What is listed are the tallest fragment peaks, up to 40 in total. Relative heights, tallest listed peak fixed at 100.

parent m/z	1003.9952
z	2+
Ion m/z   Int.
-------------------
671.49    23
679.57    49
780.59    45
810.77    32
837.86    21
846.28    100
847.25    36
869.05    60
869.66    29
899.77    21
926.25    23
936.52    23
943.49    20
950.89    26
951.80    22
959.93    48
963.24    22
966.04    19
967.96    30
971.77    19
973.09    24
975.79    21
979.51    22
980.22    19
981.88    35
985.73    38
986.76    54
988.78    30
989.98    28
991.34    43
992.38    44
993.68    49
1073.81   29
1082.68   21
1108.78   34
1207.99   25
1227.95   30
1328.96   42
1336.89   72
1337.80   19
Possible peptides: {"GVNPW[+3.9949]IEVDGGVTPSNAYK": 0.85}
Chemical formula: C89H135N23O30; Mass error: +0.7 ppm; Explained intensity: 36%; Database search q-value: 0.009; Species: Selaginella moellendorffii; Measured neutral mass: 2005.976 Da
Annotated peaks: 671.49 -> b6; 679.57 -> y6; 780.59 -> y7; 869.05 -> y16²⁺; 899.77 -> b8; 926.25 -> y17²⁺; 975.79 -> y18²⁺ or y10-H2O; 993.68 -> y10; 1108.78 -> y11; 1227.95 -> b12; 1328.96 -> b13; 1336.89 -> y13; 1337.80 -> y13 13C

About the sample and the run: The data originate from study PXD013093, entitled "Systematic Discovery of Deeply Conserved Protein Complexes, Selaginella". The origin of the sample is Selaginella moellendorffii. Sample details: run type: fraction series; material: green tissue; extract: native protein extract, size exclusion chromatography; fraction: SEC fraction 26. The proteins underwent trypsin digestion. Mass spectrometer: Orbitrap Fusion Lumos. Fragment m/z values are accurate only to about 0.5.